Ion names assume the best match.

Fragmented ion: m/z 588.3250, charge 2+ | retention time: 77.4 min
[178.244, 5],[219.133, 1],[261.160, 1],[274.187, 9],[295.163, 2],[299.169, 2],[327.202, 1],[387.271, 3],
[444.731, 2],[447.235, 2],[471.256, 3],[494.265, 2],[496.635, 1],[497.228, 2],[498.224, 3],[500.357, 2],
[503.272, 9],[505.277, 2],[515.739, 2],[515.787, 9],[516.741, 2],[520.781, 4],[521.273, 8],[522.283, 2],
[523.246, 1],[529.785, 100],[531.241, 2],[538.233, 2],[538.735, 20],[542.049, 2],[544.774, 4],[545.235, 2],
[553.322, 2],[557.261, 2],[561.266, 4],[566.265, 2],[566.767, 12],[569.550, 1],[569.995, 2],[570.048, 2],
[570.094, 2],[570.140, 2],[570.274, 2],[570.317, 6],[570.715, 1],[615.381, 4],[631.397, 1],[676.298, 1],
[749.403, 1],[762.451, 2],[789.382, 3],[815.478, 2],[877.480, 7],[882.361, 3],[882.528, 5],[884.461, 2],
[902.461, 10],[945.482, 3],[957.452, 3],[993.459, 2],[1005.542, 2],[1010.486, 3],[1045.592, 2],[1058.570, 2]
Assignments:
y2: 274.187
y3: 387.271
y4: 500.357
y5: 615.381
y6: 762.451
y7: 877.480
y8: 1005.542
y8++: 503.272
b3: 299.169
b5: 561.266
b6: 676.298
b7: 789.382
b8: 902.461
b9: 1058.570
b9++: 529.785
y8-H2O++: 494.265
b8-H2O: 884.461
b9-H2O++: 520.781
b9-NH3++: 521.273
First choice: GLQDFDLLRV
How sure: 60%
Also possible: GLQDFDLIRV (prob. 40%)
I/L variants: identical fragment masses.
Neutral mass: 1174.635 Da

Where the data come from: The origin of the sample is Homo sapiens. The sample: material: CD34-enriched hematopoietic progenitor cells from mobilized blood; clinical group: benign (no hematological malignancy); extract: HLA class I peptides (W6/32 immunoaffinity); method: nano-LC-MS/MS, Orbitrap Fusion Lumos, CID, positive. The peptides under study were measured in the absence of a protease digestion step. Dissociation method: CID.